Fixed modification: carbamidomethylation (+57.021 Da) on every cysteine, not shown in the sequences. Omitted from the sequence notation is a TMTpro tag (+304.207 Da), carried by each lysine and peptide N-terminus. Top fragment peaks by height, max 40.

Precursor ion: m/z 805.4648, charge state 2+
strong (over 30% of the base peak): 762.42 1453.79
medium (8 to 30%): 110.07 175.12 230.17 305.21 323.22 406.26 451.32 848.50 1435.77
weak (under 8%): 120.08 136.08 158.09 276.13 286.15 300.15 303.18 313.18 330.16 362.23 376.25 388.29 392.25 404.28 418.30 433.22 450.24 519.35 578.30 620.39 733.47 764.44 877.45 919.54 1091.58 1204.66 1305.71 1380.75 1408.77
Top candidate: TLTIDAIQFQR
Confidence in the match: secure
Mods: only the fixed ones | Molecular formula: C66[13C]7H121N17[15N]2O21 | Monoisotopic mass: 1608.9160 Da | Error: -0.6 ppm | Share of listed intensity explained: 44% | Bond coverage: 10 of 10 | Observed mass: 1608.915 Da | Stretches of unproven order: none
Peaks accounted for:
  762.42 y6
  175.12 y1
  848.50 b5
  305.21 tag ion
  406.26 b1
  120.08 immonium F
  919.54 b6
  620.39 b3
  1204.66 y10
  286.15 y2-NH3
  519.35 b2
  433.22 y3-NH3
  877.45 y7
  158.09 y1-NH3
  300.15 internal IDA
  450.24 y3
  1091.58 y9
  733.47 b4
  578.30 y4
  303.18 y2
  330.16 internal TID

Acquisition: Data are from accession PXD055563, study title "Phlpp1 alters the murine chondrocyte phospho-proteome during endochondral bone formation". Sample: Mus musculus. Sample details: material: chondrocytes; extract: total protein (unenriched); fraction: 10. Protein digestion was performed with trypsin. Data acquired on Orbitrap Fusion Lumos.